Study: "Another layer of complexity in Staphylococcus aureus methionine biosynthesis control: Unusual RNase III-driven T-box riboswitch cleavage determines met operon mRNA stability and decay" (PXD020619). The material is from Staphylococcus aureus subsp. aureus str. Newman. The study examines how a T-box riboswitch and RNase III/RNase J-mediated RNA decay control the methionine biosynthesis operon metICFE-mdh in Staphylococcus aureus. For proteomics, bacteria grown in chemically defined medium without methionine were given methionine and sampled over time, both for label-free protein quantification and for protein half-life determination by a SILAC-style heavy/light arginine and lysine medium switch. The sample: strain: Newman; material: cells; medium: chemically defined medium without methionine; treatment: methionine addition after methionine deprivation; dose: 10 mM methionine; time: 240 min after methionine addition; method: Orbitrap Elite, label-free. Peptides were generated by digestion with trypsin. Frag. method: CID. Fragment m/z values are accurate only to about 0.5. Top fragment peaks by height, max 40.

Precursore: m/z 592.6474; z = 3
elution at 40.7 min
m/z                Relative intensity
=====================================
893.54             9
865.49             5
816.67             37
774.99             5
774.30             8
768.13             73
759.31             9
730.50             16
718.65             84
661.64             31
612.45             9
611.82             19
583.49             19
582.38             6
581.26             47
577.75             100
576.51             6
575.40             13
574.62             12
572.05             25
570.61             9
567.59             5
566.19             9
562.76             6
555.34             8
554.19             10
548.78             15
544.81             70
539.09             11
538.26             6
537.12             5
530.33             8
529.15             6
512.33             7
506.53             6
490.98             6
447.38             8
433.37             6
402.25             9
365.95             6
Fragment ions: 402.25 y4, 530.33 y5, 730.50 y7, 365.95 y7(2+), 893.54 y8, 447.38 y8(2+), 490.98 y9(2+), 611.82 y11(2+), 661.64 y12(2+), 718.65 y13(2+), 768.13 y14(2+), 816.67 y15(2+), 544.81 y15(3+), 554.19 b5, 865.49 b8-18, 433.37 b8-18(2+)
Candidate: [Carbamidomethyl]-SPVNVNQSYSIKPGTK - 0.80